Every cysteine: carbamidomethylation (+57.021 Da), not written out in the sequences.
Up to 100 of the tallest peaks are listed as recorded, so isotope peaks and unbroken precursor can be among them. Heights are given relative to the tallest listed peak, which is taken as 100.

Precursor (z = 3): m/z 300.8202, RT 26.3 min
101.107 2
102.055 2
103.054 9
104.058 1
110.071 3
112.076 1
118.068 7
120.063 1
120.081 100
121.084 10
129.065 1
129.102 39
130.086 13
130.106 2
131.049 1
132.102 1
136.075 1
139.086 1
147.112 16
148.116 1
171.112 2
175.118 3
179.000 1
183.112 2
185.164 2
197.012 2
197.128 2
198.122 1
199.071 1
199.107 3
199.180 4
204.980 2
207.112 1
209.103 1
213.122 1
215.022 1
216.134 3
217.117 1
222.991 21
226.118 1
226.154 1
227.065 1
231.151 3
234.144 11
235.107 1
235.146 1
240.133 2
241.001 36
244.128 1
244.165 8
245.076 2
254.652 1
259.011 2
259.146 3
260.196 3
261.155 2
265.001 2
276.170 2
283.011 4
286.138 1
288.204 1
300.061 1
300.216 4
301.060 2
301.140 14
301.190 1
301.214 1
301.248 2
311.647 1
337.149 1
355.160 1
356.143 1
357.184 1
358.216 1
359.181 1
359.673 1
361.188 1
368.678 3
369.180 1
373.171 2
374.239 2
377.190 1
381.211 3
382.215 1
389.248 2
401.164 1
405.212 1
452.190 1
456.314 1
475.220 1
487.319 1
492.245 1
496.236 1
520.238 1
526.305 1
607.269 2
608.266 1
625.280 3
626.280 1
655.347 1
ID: KEFDFSK
Confidence in the match: 0.75
Lower-ranked matches: KFEDFSK 0.15
These differ by one swap of neighbours.
Observed mass: 899.439 Da
Peak annotations (best match): imm. F 120.08, y1-H2O+ 129.10, y1+ 147.11, y1-NH3+ 130.09, y2+ 234.14, imm. F isotope 121.08, y2-H2O+ 216.13, y3+ 381.21, imm. E 102.06, y1-H2O+ isotope 130.11, b2-H2O+ 240.13, a1+ 101.11, b3+ 405.21, internal-FS 235.11, internal-FS-CO 207.11, y2+ isotope 235.15, y4+ 496.24, y2-NH3+ 217.12, b4+ 520.24, y1+ isotope 148.12, y3+ isotope 382.22, a4+ 492.25

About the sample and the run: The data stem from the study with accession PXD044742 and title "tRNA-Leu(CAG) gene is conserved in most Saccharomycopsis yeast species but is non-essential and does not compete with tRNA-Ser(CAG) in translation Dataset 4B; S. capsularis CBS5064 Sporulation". The sample comes from Saccharomycopsis capsularis. Experimental condition: strain: CBS 5064; material: cells; treatment: sporulation conditions; medium: YM agar; time: 24 days at 25 °C. Enzyme: trypsin. Acquisition details: instrument Q Exactive, fragmentation HCD.